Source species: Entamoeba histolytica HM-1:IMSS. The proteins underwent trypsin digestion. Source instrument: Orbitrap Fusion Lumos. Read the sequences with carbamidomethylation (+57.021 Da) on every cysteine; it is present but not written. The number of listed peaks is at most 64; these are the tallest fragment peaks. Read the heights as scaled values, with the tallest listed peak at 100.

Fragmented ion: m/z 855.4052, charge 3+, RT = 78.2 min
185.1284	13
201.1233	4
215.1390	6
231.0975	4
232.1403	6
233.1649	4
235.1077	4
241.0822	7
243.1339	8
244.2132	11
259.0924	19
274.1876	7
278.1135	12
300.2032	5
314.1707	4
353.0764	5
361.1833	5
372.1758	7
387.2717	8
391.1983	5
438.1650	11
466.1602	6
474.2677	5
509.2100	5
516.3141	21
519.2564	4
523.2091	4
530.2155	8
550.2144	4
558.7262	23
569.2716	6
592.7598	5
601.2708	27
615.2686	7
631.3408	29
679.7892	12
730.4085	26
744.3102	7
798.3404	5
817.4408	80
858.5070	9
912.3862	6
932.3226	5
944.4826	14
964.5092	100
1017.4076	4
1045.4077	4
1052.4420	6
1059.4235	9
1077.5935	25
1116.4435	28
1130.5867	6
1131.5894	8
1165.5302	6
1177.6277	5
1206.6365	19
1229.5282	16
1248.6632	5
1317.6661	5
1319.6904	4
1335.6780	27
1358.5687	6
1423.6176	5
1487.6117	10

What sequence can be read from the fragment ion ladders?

With m/z 855.4052 and charge 3+, the precursor has a neutral mass of 2563.194 Da.

y ladder, read from the C-terminal end, beginning with water plus a proton (19.018):
y2 274.1876: +255.1698 = a gap (could be R + V, in either order)
y3 387.2717: +113.0841 = L/I
y4 516.3141: +129.0424 = E
y5 631.3408: +115.0267 = D
y6 730.4085: +99.0677 = V
y7 817.4408: +87.0323 = S
y8 964.5092: +147.0684 = F
y9 1077.5935: +113.0843 = L/I
y10 1206.6365: +129.0430 = E
y11 1335.6780: +129.0415 = E
Last y -> MH+ (whole peptide): 1228.52 = a gap of unknown composition

b series, reading in from the N-terminus, initial value a proton (1.007):
b2 185.1284: +184.1211 = a gap (could be A + L/I, in either order)
b3 314.1707: +129.0423 = E
b? 798.3404: +484.1697 = a gap of unknown composition
b? 912.3862: +114.0458 = N
b? 1059.4235: +147.0373 = M(+15.99)
b? 1116.4435: +57.0200 = G
b? 1229.5282: +113.0847 = L/I
b? 1358.5687: +129.0405 = E
b? 1487.6117: +129.0430 = E

These singly charged ions give only part of the sequence: <184.1211>E<484.1697>NM(+15.99)GLEELFSVDEL<255.1698>. Mass does not tell L from I, so L stands for either.

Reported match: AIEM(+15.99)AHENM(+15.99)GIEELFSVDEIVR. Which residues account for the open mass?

184.1211: AI, 184.121 by calculation
484.1697: M(+15.99)AHE, 484.174 by calculation
255.1698: VR, 255.170 by calculation
Peptide mass: 2563.193 Da (calculated).

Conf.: 99%
Ion assignments: 274.1876 -> y_2, 387.2717 -> y_3, 516.3141 -> y_4, 631.3408 -> y_5, 730.4085 -> y_6, 817.4408 -> y_7, 964.5092 -> y_8, 1077.5935 -> y_9, 1206.6365 -> y_10, 1335.6780 -> y_11, 185.1284 -> b_2, 314.1707 -> b_3, 798.3404 -> b_7, 912.3862 -> b_8, 1059.4235 -> b_9, 530.2155 -> b_9++, 1116.4435 -> b_10, 558.7262 -> b_10++, 1229.5282 -> b_11, 615.2686 -> b_11++, 1358.5687 -> b_12, 679.7892 -> b_12++, 1487.6117 -> b_13, 744.3102 -> b_13++, 1317.6661 -> y_11-H2O, 1052.4420 -> b_10-CH4SO, 550.2144 -> b_10-NH3++, 1165.5302 -> b_11-CH4SO, 1423.6176 -> b_13-CH4SO, 215.1390 -> internal-IE-CO, 231.0975 -> internal-EE-CO, 235.1077 -> internal-FS, 241.0822 -> internal-EE-H2O, 243.1339 -> internal-IE, 259.0924 -> internal-EE, 372.1758 -> internal-IEE